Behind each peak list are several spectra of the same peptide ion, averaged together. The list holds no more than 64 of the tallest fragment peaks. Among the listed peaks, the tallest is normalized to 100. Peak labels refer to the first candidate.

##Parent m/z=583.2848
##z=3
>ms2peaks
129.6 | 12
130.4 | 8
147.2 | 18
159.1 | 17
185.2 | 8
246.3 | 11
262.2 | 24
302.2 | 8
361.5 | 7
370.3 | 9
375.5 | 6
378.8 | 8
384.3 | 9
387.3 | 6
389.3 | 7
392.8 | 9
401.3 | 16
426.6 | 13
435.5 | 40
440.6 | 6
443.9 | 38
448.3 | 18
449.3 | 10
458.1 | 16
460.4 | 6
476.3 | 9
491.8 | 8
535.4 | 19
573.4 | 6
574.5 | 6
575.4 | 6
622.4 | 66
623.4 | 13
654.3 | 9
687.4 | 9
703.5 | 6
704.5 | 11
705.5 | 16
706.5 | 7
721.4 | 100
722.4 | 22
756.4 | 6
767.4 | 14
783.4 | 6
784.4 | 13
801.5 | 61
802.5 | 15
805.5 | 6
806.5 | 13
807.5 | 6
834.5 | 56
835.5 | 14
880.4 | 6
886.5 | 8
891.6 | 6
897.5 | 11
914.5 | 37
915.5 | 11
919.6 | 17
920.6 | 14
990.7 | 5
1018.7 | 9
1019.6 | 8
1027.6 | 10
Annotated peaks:
mz,ion
147.2,y1
262.2,y2
448.3,y3
535.4,y4
622.4,y5
721.4,y6
361.5,y6^2+
834.5,y7
573.4,b5
687.4,b6
401.3,b7^2+
914.5,b8
458.1,b8^2+
1027.6,b9
703.5,y6-H2O
704.5,y6-NH3
783.4,b7-H2O
784.4,b7-NH3
897.5,b8-NH3
801.5,b7 or b14^2+
159.1,immonium W
623.4,y5 M+1
722.4,y6 M+1
835.5,y7 M+1
915.5,b8 M+1
Likeliest peptide: FSNHSNNLLVSSWDK - 99%
Modifications: none; Molecular formula: C77H114N22O25; Explained intensity: 59%; Cleavages seen: 10 of 14

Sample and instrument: This sample is of Zea mays origin. Tandem mass spectra were obtained by HCD. Fragment masses are of low resolution, good to about 0.5 m/z.